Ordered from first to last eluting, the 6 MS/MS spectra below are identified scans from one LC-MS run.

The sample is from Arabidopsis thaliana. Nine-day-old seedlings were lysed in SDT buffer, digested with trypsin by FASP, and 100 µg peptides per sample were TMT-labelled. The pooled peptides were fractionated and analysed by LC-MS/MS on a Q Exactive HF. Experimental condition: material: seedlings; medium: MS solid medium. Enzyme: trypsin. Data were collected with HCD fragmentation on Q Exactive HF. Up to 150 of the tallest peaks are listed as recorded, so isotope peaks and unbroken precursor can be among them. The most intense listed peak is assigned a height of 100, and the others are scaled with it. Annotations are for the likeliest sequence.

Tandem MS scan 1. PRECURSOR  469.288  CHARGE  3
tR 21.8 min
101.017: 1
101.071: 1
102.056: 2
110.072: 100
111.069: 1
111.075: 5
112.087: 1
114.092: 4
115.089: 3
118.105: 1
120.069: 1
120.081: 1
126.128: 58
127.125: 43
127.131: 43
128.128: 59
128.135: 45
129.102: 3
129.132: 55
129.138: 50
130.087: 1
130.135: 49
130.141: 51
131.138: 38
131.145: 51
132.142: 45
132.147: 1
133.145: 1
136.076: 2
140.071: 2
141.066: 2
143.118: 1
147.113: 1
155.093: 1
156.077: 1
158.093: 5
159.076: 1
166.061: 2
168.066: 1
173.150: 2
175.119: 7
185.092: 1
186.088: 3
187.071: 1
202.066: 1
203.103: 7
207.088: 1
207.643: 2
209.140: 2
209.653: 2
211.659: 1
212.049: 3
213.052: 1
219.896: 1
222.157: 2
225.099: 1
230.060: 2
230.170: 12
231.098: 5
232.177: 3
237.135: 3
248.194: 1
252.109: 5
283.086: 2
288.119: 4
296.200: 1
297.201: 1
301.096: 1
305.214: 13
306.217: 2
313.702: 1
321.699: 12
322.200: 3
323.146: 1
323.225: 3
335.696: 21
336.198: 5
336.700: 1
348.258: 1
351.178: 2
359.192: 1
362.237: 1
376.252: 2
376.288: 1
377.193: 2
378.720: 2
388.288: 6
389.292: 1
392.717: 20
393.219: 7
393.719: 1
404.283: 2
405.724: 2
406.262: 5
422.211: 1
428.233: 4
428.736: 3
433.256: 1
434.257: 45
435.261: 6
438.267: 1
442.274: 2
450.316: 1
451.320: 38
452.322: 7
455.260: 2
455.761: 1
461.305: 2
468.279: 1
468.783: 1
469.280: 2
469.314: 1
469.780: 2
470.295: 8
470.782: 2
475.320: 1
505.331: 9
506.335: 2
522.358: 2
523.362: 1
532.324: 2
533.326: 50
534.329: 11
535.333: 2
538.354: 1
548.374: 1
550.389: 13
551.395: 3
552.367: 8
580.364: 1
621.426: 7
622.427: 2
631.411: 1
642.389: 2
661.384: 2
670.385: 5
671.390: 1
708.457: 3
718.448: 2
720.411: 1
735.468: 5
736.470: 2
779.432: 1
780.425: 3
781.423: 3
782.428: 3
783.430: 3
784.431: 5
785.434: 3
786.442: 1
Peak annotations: y1 = 451.320, y2 = 550.389, y3 = 621.426, y4 = 735.468, b1 = 434.257, b2 = 533.326, b3 = 670.385, b3 2+ = 335.696, b4 = 784.431, b4 2+ = 392.717, b5 2+ = 428.233, y4-NH3 = 718.448, a1 = 406.262, a2 = 505.331, a3 = 642.389, internal-NA-CO = 158.093, internal-NA = 186.088, internal-VH-CO = 209.140, internal-VH = 237.135, internal-HN = 252.109, internal-HNA = 323.146, internal-VHN = 351.178, immonium E = 102.056, immonium H = 110.072, whole tag = 305.214, reporter ion = 126.128, reporter ion = 127.125, reporter ion = 127.131, reporter ion = 128.128, reporter ion = 128.135, reporter ion = 129.132, reporter ion = 129.138, reporter ion = 130.135, reporter ion = 130.141, reporter ion = 131.138, reporter ion = 131.145, reporter ion = 132.142, reporter ion = 132.147, reporter ion = 133.145, immonium H 13C = 111.075, whole tag 13C = 306.217, b3 2+ 13C = 336.198, b3 2+ 13C2 = 336.700, b4 2+ 13C = 393.219, b4 2+ 13C2 = 393.719, b5 2+ 13C = 428.736, b1 13C = 435.261, y1 13C = 452.322, a2 13C = 506.335, b2 13C = 534.329, b2 13C2 = 535.333, y2 13C = 551.395, y3 13C = 622.427, b3 13C = 671.390, y4 13C = 736.470, b4 13C = 785.434, b4 13C2 = 786.442
Best candidate: (tmtpro)-EVHNAVK(tmtpro) as its M+1 isotope, high, 98%
PTMs: a TMTpro tag on the N-terminus and a TMTpro tag on K7; Measured neutral mass: 1404.842 Da (M+1 peak); Residues the ladder does not order: none

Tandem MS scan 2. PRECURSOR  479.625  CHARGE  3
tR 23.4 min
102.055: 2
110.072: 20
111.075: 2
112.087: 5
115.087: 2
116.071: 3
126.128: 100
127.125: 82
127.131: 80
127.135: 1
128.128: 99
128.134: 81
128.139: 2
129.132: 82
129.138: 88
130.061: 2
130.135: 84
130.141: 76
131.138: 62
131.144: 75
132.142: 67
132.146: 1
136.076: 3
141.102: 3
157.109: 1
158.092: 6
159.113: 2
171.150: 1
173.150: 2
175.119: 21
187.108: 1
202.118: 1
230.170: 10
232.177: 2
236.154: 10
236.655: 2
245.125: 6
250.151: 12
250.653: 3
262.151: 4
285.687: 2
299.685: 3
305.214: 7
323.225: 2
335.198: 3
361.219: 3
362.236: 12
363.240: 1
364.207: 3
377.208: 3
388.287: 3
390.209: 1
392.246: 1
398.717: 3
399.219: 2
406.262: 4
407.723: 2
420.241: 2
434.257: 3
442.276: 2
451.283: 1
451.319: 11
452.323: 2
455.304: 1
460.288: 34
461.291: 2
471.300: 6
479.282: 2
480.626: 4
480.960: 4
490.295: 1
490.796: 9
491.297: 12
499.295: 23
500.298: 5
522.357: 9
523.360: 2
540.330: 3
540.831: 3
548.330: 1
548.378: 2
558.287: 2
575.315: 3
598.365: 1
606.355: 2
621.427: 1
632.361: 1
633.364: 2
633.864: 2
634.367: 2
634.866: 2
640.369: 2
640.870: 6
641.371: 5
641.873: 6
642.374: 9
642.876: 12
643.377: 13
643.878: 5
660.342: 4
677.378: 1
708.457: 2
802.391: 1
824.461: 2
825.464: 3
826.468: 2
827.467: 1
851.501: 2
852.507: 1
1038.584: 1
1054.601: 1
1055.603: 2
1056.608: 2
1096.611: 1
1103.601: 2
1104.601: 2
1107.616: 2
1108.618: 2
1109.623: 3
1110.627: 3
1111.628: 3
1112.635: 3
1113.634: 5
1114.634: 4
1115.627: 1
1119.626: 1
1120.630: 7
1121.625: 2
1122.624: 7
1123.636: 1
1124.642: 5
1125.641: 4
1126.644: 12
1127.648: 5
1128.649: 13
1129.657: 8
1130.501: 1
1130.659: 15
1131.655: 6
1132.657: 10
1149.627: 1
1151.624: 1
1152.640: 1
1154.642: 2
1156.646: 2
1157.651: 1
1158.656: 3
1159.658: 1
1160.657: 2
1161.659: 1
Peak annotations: y1 = 451.319, y2 = 522.357, y3 = 621.427, y4 = 708.457, b1 = 362.236, b2 = 499.295, b2 2+ = 250.151, b3 = 598.365, b3 2+ = 299.685, b4 2+ = 364.207, b5 2+ = 407.723, y7-NH3 = 1056.608, b5-H2O 2+ = 398.717, a2 = 471.300, immonium E = 102.055, immonium H = 110.072, whole tag = 305.214, reporter ion = 126.128, reporter ion = 127.125, reporter ion = 127.131, reporter ion = 127.135, reporter ion = 128.128, reporter ion = 128.134, reporter ion = 128.139, reporter ion = 129.132, reporter ion = 129.138, reporter ion = 130.135, reporter ion = 130.141, reporter ion = 131.138, reporter ion = 131.144, reporter ion = 132.142, reporter ion = 132.146, immonium H 13C = 111.075, b2 2+ 13C = 250.653, b1 13C = 363.240, b5-H2O 2+ 13C = 399.219, y1 13C = 452.323, b2 13C = 500.298, y2 13C = 523.360
Best candidate: (tmtpro)-GHVESVAK(tmtpro) as its M+2 isotope, high, 99%
PTMs: a TMTpro tag on the N-terminus and a TMTpro tag on K8; Measured neutral mass: 1435.853 Da (M+2 peak); Residues the ladder does not order: none

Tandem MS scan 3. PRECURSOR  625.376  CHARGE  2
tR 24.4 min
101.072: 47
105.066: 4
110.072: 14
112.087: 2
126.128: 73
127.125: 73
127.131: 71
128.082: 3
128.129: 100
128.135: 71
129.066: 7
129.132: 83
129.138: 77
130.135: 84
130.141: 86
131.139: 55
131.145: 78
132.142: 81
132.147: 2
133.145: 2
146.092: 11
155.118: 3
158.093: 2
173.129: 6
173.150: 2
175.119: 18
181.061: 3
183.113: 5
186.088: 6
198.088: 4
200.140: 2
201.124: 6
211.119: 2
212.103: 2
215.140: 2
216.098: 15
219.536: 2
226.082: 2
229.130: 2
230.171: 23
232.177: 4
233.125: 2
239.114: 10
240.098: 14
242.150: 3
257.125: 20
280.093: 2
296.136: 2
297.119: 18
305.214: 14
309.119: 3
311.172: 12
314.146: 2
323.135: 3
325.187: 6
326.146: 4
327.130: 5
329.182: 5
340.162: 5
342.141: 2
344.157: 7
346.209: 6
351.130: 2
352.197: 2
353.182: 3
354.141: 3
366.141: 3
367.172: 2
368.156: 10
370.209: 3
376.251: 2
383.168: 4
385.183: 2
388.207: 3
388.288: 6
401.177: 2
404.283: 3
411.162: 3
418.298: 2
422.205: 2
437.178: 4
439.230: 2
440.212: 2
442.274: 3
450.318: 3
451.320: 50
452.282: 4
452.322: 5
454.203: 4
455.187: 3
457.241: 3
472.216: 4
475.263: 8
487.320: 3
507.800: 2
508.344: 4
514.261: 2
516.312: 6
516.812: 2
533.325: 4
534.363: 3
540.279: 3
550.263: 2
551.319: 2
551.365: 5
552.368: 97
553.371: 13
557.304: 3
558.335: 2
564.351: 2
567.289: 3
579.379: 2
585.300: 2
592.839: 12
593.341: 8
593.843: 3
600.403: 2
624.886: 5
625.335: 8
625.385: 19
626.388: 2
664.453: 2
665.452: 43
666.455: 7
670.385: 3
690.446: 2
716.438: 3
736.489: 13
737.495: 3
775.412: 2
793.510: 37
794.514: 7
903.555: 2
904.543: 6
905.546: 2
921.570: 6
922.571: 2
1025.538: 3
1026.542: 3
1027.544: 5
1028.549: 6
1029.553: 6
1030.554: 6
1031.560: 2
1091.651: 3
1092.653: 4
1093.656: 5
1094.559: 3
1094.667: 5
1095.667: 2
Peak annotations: y1 = 451.320, y2 = 552.368, y3 = 665.452, y4 = 736.489, y5 = 793.510, y6 = 921.570, b2 = 201.124, b3 = 329.182, b4 = 457.241, b5 = 514.261, b6 = 585.300, y6-H2O = 903.555, y6-NH3 = 904.543, y6-H2O 2+ = 452.282, y7-H2O 2+ = 516.312, b2-H2O = 183.113, b3-H2O = 311.172, b4-H2O = 439.230, b4-NH3 = 440.212, b6-H2O = 567.289, a2 = 173.129, a6 = 557.304, internal-GA = 129.066, internal-QG-CO = 158.093, internal-QG = 186.088, internal-SQ-H2O = 198.088, internal-IT = 215.140, internal-SQ = 216.098, internal-QQ-CO = 229.130, internal-GAI = 242.150, internal-QQ = 257.125, internal-QQG = 314.146, internal-SQQ-H2O = 326.146, internal-SQQ = 344.157, internal-QGAI = 370.209, internal-QQGA = 385.183, internal-SQQG = 401.177, immonium Q = 101.072, whole tag = 305.214, reporter ion = 126.128, reporter ion = 127.125, reporter ion = 127.131, reporter ion = 128.129, reporter ion = 128.135, reporter ion = 129.132, reporter ion = 129.138, reporter ion = 130.135, reporter ion = 130.141, reporter ion = 131.139, reporter ion = 131.145, reporter ion = 132.142, reporter ion = 132.147, reporter ion = 133.145, y1 13C = 452.322, y7-H2O 2+ 13C = 516.812, y2 13C = 553.371, y3 13C = 666.455, y4 13C = 737.495, y5 13C = 794.514, y6-NH3 13C = 905.546, y6 13C = 922.571
Best candidate: LSQQGAITK(tmtpro), high, 99%
PTMs: a TMTpro tag on K9; Measured neutral mass: 1248.737 Da; Residues the ladder does not order: L1-S2

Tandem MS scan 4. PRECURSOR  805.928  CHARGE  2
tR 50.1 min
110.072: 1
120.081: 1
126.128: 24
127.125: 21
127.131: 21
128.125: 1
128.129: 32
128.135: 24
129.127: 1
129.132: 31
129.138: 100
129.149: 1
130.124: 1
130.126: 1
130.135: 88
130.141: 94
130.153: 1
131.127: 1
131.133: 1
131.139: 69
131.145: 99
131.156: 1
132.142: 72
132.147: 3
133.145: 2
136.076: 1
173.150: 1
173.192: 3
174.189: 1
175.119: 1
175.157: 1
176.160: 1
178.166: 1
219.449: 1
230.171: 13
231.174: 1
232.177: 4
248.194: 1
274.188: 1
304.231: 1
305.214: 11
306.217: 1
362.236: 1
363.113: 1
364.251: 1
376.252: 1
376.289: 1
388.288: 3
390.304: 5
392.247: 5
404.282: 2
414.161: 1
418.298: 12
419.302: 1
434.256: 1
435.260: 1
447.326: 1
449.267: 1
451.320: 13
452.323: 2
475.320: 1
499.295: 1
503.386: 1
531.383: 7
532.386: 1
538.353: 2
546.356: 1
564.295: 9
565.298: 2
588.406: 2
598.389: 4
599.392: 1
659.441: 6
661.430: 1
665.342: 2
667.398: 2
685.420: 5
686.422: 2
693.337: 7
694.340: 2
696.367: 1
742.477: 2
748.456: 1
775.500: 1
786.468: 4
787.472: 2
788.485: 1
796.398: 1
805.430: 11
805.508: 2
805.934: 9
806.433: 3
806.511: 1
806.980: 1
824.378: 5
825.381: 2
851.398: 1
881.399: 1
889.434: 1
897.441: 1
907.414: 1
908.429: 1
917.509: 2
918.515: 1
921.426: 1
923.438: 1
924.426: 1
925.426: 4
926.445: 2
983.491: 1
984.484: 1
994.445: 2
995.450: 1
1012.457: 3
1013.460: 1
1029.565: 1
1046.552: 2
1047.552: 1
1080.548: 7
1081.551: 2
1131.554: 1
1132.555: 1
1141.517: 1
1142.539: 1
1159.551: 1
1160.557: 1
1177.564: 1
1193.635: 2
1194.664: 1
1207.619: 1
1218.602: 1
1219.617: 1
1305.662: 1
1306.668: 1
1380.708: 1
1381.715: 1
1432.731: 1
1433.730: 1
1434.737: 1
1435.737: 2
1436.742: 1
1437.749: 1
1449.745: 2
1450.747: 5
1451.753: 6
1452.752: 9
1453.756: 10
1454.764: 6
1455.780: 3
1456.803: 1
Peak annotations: y1 = 451.320, y2 = 598.389, y3 = 685.420, y4 = 786.468, y5 = 917.509, y6 = 1046.552, y8 = 1218.602, b1 = 392.247, b2 = 449.267, b3 = 564.295, b4 = 693.337, b5 = 824.378, b6 = 925.426, b7 = 1012.457, b6-H2O = 907.414, b7-H2O = 994.445, b8-H2O = 1141.517, a1 = 364.251, a4 = 665.342, immonium F = 120.081, whole tag = 305.214, reporter ion = 126.128, reporter ion = 127.125, reporter ion = 127.131, reporter ion = 128.125, reporter ion = 128.129, reporter ion = 128.135, reporter ion = 129.127, reporter ion = 129.132, reporter ion = 129.138, reporter ion = 130.135, reporter ion = 130.141, reporter ion = 131.133, reporter ion = 131.139, reporter ion = 131.145, reporter ion = 132.142, reporter ion = 132.147, reporter ion = 133.145, whole tag 13C = 306.217, y1 13C = 452.323, b3 13C = 565.298, y2 13C = 599.392, y3 13C = 686.422, b4 13C = 694.340, y4 13C = 787.472, b5 13C = 825.381, y5 13C = 918.515, b7-H2O 13C = 995.450, b7 13C = 1013.460, y6 13C = 1047.552
Best candidate: (tmtpro)-SGDEMTSFK(tmtpro) as its M+1 isotope, high, 99%
PTMs: a TMTpro tag on the N-terminus and a TMTpro tag on K9; Measured neutral mass: 1609.841 Da (M+1 peak); Residues the ladder does not order: none

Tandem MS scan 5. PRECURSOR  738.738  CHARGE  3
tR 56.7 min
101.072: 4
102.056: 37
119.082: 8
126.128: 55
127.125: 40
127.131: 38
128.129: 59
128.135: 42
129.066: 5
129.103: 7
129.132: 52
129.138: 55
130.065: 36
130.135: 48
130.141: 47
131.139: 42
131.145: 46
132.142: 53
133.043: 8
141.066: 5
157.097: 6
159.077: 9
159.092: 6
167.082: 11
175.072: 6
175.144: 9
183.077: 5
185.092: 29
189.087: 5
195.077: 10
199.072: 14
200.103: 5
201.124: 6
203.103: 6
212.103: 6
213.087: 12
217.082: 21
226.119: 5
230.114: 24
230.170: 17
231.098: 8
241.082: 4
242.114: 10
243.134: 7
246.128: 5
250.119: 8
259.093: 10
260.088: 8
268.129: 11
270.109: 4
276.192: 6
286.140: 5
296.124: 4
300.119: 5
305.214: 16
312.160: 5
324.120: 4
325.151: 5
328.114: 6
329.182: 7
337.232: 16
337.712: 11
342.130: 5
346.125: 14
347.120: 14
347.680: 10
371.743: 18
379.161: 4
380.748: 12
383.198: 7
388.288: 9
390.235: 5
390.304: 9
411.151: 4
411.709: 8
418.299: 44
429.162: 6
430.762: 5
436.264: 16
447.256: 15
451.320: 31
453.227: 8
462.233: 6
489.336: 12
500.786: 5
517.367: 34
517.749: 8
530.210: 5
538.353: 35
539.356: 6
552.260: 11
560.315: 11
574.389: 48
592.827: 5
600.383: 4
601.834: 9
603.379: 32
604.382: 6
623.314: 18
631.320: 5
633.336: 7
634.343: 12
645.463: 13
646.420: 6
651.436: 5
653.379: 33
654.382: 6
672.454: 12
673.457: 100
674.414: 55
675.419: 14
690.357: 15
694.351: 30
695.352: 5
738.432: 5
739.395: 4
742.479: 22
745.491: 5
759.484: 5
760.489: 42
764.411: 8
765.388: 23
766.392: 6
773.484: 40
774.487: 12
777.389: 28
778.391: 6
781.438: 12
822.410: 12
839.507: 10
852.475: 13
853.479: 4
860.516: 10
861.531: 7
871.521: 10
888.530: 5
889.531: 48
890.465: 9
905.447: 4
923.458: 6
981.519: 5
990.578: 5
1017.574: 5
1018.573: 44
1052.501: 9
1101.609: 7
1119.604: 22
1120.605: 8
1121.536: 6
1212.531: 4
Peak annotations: y1 = 451.320, y2 = 538.353, y3 = 653.379, y4 = 781.438, y5 = 852.475, y6 = 981.519, b1 = 418.299, b2 = 489.336, b3 = 603.379, b4 = 674.414, b5 = 773.484, b6 = 860.516, b9 = 1119.604, y4-NH3 = 764.411, a1 = 390.304, a4 = 646.420, a5 = 745.491, internal-SGD = 260.088, internal-GDL = 286.140, internal-SSGD = 347.120, immonium Q = 101.072, immonium E = 102.056, whole tag = 305.214, reporter ion = 126.128, reporter ion = 127.125, reporter ion = 127.131, reporter ion = 128.129, reporter ion = 128.135, reporter ion = 129.132, reporter ion = 129.138, reporter ion = 130.135, reporter ion = 130.141, reporter ion = 131.139, reporter ion = 131.145, reporter ion = 132.142, y2 13C = 539.356, b3 13C = 604.382, y3 13C = 654.382, b4 13C = 675.419, b5 13C = 774.487, y5 13C = 853.479, b9 13C = 1120.605
Best candidate: (tmtpro)-LANAVSSGDLEAQDSK(tmtpro) as its M+1 isotope, high, 99%
PTMs: a TMTpro tag on the N-terminus and a TMTpro tag on K16; Measured neutral mass: 2213.192 Da (M+1 peak); Residues the ladder does not order: S7-D9

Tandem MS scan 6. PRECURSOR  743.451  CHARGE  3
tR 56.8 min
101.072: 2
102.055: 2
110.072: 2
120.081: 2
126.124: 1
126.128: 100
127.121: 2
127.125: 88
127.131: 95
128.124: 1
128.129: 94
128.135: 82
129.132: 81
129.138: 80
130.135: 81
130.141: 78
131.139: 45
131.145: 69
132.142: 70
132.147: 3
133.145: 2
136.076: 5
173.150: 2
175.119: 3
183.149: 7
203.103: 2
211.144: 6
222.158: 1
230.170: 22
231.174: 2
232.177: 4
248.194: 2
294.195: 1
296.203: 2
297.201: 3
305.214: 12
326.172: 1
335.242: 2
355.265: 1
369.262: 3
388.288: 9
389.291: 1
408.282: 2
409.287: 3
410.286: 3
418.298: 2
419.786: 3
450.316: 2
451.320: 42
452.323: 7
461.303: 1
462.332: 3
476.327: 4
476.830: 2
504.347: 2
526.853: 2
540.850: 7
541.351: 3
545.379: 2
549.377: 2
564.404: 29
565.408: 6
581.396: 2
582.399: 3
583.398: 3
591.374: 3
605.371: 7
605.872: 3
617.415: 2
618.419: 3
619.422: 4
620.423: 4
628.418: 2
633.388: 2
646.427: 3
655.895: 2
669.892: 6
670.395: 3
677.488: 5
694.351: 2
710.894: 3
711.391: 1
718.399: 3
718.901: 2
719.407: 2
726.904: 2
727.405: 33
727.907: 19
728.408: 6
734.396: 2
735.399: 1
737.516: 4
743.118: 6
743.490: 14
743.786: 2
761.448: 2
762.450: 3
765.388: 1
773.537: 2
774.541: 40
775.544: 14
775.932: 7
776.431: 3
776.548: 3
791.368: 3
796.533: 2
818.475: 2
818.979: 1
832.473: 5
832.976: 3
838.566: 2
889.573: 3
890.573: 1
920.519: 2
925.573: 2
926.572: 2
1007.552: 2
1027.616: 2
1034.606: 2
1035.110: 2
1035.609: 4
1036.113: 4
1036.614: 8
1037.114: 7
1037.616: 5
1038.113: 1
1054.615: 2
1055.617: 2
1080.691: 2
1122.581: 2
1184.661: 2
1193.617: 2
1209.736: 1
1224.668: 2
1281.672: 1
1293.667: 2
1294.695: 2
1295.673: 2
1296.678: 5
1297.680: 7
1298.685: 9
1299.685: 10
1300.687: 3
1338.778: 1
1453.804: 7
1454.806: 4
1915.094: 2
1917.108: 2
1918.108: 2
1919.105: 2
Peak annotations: y1 = 451.320, y2 = 564.404, y3 = 677.488, y4 = 774.541, y5 = 889.573, b1 = 737.516, b1 2+ = 369.262, b2 = 838.566, b2 2+ = 419.786, b3 2+ = 476.327, b4 = 1080.691, b4 2+ = 540.850, b5 = 1209.736, b5 2+ = 605.371, b6 = 1338.778, b6 2+ = 669.892, b7 = 1453.804, b7 2+ = 727.405, b8 2+ = 775.932, b9 2+ = 832.473, b7-H2O 2+ = 718.399, precursor 3+ = 743.118, internal-PI-CO = 183.149, internal-PI = 211.144, internal-DPI = 326.172, immonium E = 102.055, whole tag = 305.214, reporter ion = 126.124, reporter ion = 126.128, reporter ion = 127.121, reporter ion = 127.125, reporter ion = 127.131, reporter ion = 128.124, reporter ion = 128.129, reporter ion = 128.135, reporter ion = 129.132, reporter ion = 129.138, reporter ion = 130.135, reporter ion = 130.141, reporter ion = 131.139, reporter ion = 131.145, reporter ion = 132.142, reporter ion = 132.147, reporter ion = 133.145, y1 13C = 452.323, b3 2+ 13C = 476.830, b4 2+ 13C = 541.351, y2 13C = 565.408, b5 2+ 13C = 605.872, b6 2+ 13C = 670.395, b7-H2O 2+ 13C = 718.901, b7-H2O 2+ 13C2 = 719.407, b7 2+ 13C = 727.907, b7 2+ 13C2 = 728.408, y4 13C = 775.544, b8 2+ 13C = 776.431, y4 13C2 = 776.548, b9 2+ 13C = 832.976, y5 13C = 890.573, b7 13C = 1454.806
Best candidate: (tmtpro)-K(tmtpro)TLEEEDPIIK(tmtpro) as its M+1 isotope, high, 99%
PTMs: a TMTpro tag on the N-terminus, a TMTpro tag on K1 and a TMTpro tag on K11; Measured neutral mass: 2227.331 Da (M+1 peak); Residues the ladder does not order: none